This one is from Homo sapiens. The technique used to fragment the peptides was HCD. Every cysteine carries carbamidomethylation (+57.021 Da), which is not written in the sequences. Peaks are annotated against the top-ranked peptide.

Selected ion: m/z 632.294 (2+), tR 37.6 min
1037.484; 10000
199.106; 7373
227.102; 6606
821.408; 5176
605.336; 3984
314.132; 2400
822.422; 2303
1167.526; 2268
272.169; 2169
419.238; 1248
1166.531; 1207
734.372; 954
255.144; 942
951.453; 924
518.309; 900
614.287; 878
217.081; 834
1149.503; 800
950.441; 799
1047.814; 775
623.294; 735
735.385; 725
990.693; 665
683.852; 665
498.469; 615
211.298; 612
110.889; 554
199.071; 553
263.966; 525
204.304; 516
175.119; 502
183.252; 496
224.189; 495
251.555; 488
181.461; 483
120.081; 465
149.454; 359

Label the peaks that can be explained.
  175.119 y1
  272.169 y2
  419.238 y3
  518.309 y4
  605.336 y5
  734.372 y6
  821.408 y7
  950.441 y8
  1037.484 y9
  1166.531 y10
  227.102 b2
  314.132 b3
  255.144 y2-NH3
  1149.503 y10-NH3
  199.106 a2
  623.294 precursor-H2O²⁺
  199.071 int(ES-H2O)
  217.081 int(ES)
  120.081 imm. F
  951.453 y8 13C

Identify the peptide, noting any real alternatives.
PESESESVFPR
Confidence: 99%

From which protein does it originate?
EEF1A lysine methyltransferase 3 (EEF1AKMT3, Q96AZ1), residues 8 to 18.

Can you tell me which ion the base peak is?
The peak at m/z 1037.484 is y9: the last 9 residues (SESESVFPR), charge 1+.